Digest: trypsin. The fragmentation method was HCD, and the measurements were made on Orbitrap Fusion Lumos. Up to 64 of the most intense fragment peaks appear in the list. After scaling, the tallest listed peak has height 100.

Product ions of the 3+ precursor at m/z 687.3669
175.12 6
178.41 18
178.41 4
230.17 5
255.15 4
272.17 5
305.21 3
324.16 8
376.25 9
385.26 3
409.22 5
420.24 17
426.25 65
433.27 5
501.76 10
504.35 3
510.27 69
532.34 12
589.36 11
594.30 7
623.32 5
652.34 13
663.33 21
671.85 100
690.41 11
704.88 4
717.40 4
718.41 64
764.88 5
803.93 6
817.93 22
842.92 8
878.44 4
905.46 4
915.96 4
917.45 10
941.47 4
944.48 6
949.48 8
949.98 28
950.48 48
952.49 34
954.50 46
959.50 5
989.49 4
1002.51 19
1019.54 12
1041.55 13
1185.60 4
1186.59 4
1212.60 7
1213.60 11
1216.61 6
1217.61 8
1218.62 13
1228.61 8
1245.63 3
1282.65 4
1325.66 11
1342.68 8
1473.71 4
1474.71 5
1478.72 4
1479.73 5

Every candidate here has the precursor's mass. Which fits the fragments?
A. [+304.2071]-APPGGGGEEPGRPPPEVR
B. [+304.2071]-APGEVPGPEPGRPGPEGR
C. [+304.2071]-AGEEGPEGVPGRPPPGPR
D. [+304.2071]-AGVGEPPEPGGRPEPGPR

D
b and y ions matched in the spectrum: 3 for A, 3 for B, 7 for C and 20 for D.

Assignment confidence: confident
Fragment assignments: y13^2 671.85; y10^2 510.27; y4 426.25; b5 718.41; b14^2 817.93; y13-NH3^2 663.33; y10-NH3 1002.51; y6 652.34; b8 1041.55; b3 532.34; y10 1019.54; y13-NH3 1325.66; b4 589.36; a5 690.41; y10-NH3^2 501.76; b1 376.25; y12-NH3 1228.61; int EPP 324.16; y17^2 842.92; y13 1342.68; int PEPGGR 594.30; y1 175.12; y15^2 764.88; b2 433.27; y4-NH3 409.22; y12^2 623.32; y2 272.17; y2-NH3 255.15; b12^2 704.88; y9-NH3 905.46; y12 1245.63; a3 504.35; intact tag 305.21